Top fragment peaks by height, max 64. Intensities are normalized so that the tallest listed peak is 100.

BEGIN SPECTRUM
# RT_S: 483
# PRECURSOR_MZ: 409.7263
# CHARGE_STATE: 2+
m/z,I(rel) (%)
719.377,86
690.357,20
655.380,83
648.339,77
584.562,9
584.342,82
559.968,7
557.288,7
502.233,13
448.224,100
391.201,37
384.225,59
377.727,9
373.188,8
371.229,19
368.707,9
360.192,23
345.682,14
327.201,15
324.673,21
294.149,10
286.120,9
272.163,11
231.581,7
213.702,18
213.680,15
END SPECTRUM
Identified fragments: 294.149 (y2); 391.201 (y3); 448.224 (y4); 648.339 (y5); 324.673 (y5++); 719.377 (y6); 360.192 (y6++); 371.229 (b3); 327.201 (y3-CH4SO); 373.188 (y3-H2O); 384.225 (y4-CH4SO); 584.342 (y5-CH4SO); 655.380 (y6-CH4SO); 377.727 (precursor-CH4SO++); 272.163 (internal AK[+72.0211]); 502.233 (internal K[+72.0211]GPM[+15.9949])
Interpretation: VAK[+72.0211]GPM[+15.9949]K - strong
Mods: lactylation on K3 and oxidation on M6 | Monoisotopic mass: 817.4368 Da | Precursor error: +1.6 ppm | Source protein: N-terminal kinase-like protein (SCYL1, Q96KG9) | Protein positions: 795-801 | Taxon: Homo sapiens | Precursor neutral mass: 817.438 Da

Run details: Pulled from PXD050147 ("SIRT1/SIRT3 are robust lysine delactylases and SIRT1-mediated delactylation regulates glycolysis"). The material is from Homo sapiens. Conditions of this sample: strain: HepG2; material: cells; health: hepatoblastoma; genotype: wild type; extract: lysine lactylation peptide enrichment (pan anti-Kla). Enzyme used for proteolysis: trypsin. MS instrument: Q Exactive HF | fragmentation: HCD.